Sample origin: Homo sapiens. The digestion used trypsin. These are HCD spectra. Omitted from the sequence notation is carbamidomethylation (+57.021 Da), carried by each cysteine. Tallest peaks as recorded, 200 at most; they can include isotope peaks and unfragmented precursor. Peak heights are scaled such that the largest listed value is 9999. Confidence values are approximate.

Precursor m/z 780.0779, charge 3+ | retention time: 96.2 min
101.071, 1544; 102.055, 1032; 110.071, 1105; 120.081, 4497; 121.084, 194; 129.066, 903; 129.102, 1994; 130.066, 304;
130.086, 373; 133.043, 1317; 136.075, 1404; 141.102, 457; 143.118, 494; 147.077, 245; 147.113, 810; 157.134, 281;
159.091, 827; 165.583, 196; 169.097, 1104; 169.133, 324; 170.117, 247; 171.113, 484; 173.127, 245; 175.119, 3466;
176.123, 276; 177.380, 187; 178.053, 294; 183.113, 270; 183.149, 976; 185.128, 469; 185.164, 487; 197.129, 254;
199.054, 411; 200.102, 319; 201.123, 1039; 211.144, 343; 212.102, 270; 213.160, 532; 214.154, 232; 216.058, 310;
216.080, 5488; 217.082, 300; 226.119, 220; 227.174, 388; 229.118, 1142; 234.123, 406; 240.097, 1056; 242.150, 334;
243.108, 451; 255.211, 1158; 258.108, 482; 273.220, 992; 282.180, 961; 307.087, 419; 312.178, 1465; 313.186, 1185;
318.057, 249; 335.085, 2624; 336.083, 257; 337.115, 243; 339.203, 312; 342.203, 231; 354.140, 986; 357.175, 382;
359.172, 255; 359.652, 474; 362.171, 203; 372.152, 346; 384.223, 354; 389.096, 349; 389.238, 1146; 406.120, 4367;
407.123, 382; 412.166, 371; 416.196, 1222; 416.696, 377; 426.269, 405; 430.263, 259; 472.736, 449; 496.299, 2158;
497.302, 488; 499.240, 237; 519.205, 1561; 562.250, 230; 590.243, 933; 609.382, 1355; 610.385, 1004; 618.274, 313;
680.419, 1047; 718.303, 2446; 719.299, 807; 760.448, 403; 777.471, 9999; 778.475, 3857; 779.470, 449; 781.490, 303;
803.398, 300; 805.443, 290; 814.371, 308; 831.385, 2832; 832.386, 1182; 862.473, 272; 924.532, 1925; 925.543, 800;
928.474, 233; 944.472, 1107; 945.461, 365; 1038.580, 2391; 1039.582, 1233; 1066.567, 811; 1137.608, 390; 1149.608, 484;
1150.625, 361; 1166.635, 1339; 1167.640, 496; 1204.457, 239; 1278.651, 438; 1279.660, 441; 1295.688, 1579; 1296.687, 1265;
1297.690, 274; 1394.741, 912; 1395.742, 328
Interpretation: [+43.0058]-CMALAQLLVEQNFPAIAIHR - confident, 99%
Mods: carbamylation on the N-terminus
Share of listed intensity explained: 73%
Source protein: ATP-dependent RNA helicase DDX39A (DDX39A, O00148)
Position in protein: 299-318
Taxon: Homo sapiens
Matched peaks: 101.07 imm Q, 102.06 imm E, 110.07 imm H, 120.08 imm F, 121.08 imm F M+1, 133.04 imm C(cam), 141.10 internal PA-CO, 157.13 internal AL-CO, 169.10 internal PA, 175.12 y1, 176.12 y1 M+1, 185.13 internal AL, 185.16 internal LV-CO, 200.10 internal AQ, 201.12 internal VE-CO, 213.16 internal LV, 214.15 internal QL-CO, 227.17 internal LL, 229.12 internal VE, 240.10 internal EQ-H2O, 242.15 internal QL, 243.11 internal QN, 258.11 internal EQ, 282.18 internal PAI, 307.09 a2, 312.18 y2, 313.19 internal LAQ, 335.09 b2, 342.20 internal LVE, 354.14 internal EQN-H2O, 357.18 internal VEQ, 359.17 internal NFP, 372.15 internal EQN, 384.22 internal ALAQ, 389.24 y7(2+), 406.12 b3, 407.12 b3 M+1, 426.27 internal LAQL, 496.30 y4, 497.30 y4 M+1, 519.21 b4, 562.25 a5, 590.24 b5, 609.38 y5, 610.39 y5 M+1, 680.42 y6, 718.30 b6, 760.45 y7-NH3, 777.47 y7, 778.48 y7 M+1, 831.39 b7, 832.39 b7 M+1, 924.53 y8, 925.54 y8 M+1, 944.47 b8, 1038.58 y9, 1039.58 y9 M+1, 1149.61 y10-NH3, 1166.64 y10, 1167.64 y10 M+1, 1278.65 y11-NH3, 1279.66 y11-NH3 M+1, 1295.69 y11, 1296.69 y11 M+1, 1297.69 y11 M+2, 1394.74 y12, 1395.74 y12 M+1